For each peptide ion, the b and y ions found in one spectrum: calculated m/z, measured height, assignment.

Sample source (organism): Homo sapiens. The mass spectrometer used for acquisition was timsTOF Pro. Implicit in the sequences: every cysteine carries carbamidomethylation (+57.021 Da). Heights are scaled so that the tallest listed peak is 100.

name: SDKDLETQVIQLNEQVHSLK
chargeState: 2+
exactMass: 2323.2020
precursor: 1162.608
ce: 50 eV
mz_values: [446.188, 484.288, 559.272, 688.315, 711.415, 789.362, 840.457, 917.421, 954.500, 1016.490, 1067.584, 1129.573, 1195.643, 1257.632, 1308.727, 1407.795, 1636.902]
intensity_values: [27.8, 50.0, 100.0, 58.3, 59.3, 24.1, 38.0, 39.8, 9.3, 30.6, 50.0, 22.2, 61.1, 30.6, 37.0, 56.5, 36.1]
assignment: ["b_4", "y_4", "b_5", "b_6", "y_6", "b_7", "y_7", "b_8", "y_8", "b_9", "y_9", "b_10", "y_10", "b_11", "y_11", "y_12", "y_14"]

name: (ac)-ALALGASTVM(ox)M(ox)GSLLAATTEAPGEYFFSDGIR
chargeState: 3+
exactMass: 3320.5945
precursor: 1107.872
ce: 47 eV
mz_values: [345.224, 460.251, 539.319, 547.283, 626.351, 644.304, 679.822, 694.352, 841.420, 845.391, 880.910, 1004.484, 1101.539, 1133.526, 1190.548, 1287.600, 1358.638, 1487.680, 1588.728]
intensity_values: [64.3, 57.7, 14.6, 89.1, 34.3, 97.8, 100.0, 34.3, 54.0, 38.7, 48.9, 47.4, 19.7, 10.9, 32.1, 81.7, 34.3, 14.6, 33.6]
assignment: ["y_3", "y_4", "b_6", "y_5", "b_7", "y_11²⁺", "y_12²⁺", "y_6", "y_7", "y_15²⁺", "y_16²⁺", "y_8", "y_21²⁺", "y_9", "y_10", "y_11", "y_12", "y_13", "y_14"]

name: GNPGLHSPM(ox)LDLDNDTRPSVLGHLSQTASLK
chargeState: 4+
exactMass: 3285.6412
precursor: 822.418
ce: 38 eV
mz_values: [326.146, 347.229, 418.266, 439.230, 454.208, 492.777, 519.314, 568.264, 576.289, 577.830, 627.364, 647.372, 663.321, 719.407, 734.404, 760.374, 847.488, 847.981, 962.516, 1020.493, 1041.569, 1067.005, 1123.547, 1152.058, 1248.604, 1253.721, 1264.145, 1363.631]
intensity_values: [21.2, 56.6, 56.6, 73.4, 23.0, 39.8, 36.3, 100.0, 46.0, 84.1, 60.2, 24.8, 70.8, 49.6, 93.8, 32.7, 62.8, 69.0, 33.6, 18.6, 8.9, 19.5, 21.2, 30.1, 58.4, 32.7, 29.2, 8.9]
assignment: ["b_4", "y_3", "y_4", "b_5", "b_9²⁺", "y_9²⁺", "y_5", "b_11²⁺", "b_6", "y_11²⁺", "y_12²⁺", "y_6", "b_7", "y_14²⁺", "y_7", "b_8", "y_8", "y_16²⁺", "y_18²⁺", "b_10", "y_10", "b_20²⁺", "b_21²⁺", "b_22²⁺", "b_12", "y_12", "y_23²⁺", "b_13"]

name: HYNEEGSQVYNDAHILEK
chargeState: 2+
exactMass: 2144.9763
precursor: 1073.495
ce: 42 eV
mz_values: [389.239, 502.324, 544.215, 639.382, 673.258, 710.420]
intensity_values: [17.5, 92.0, 100.0, 95.2, 74.6, 74.6]
assignment: ["y_3", "y_4", "b_4", "y_5", "b_5", "y_6"]

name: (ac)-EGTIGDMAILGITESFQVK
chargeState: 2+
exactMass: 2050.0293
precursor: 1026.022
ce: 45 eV
mz_values: [374.240, 521.308, 608.340, 737.383, 746.303, 817.340, 838.430, 930.424, 951.515, 1008.536, 1043.508, 1121.620, 1213.613, 1234.704, 1314.661]
intensity_values: [43.1, 67.6, 58.8, 100.0, 81.4, 60.8, 66.7, 45.1, 67.6, 25.5, 51.0, 45.1, 45.1, 21.6, 64.7]
assignment: ["y_3", "y_4", "y_5", "y_6", "b_7", "b_8", "y_7", "b_9", "y_8", "y_9", "b_10", "y_10", "b_12", "y_11", "b_13"]